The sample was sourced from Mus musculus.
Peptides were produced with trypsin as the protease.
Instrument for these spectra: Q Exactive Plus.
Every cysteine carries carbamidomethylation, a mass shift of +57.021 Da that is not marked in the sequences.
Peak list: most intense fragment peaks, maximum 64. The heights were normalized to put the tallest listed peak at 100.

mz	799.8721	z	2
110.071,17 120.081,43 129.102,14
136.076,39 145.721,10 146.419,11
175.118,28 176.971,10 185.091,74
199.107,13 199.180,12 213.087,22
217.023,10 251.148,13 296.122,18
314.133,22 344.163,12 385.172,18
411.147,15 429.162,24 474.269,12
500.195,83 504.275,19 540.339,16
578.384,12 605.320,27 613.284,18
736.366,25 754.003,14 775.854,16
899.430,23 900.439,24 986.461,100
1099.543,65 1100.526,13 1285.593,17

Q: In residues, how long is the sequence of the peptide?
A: Residues: 14.

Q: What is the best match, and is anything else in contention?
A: DPTDALSYMTTQQK
Probability: 0.99
Other candidates: none

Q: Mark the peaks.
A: y4 at 504.28, y5 at 605.32, y6 at 736.37, y7 at 899.43, y8 at 986.46, y9 at 1099.54, y11 at 1285.59, b2 at 213.09, b3 at 314.13, b4 at 429.16, b5 at 500.20, b6 at 613.28, y1-H2O at 129.10, b3-H2O at 296.12, b4-H2O at 411.15, a2 at 185.09, int. PT at 199.11, int. PTDA at 385.17, immonium Y at 136.08, y7 isotope at 900.44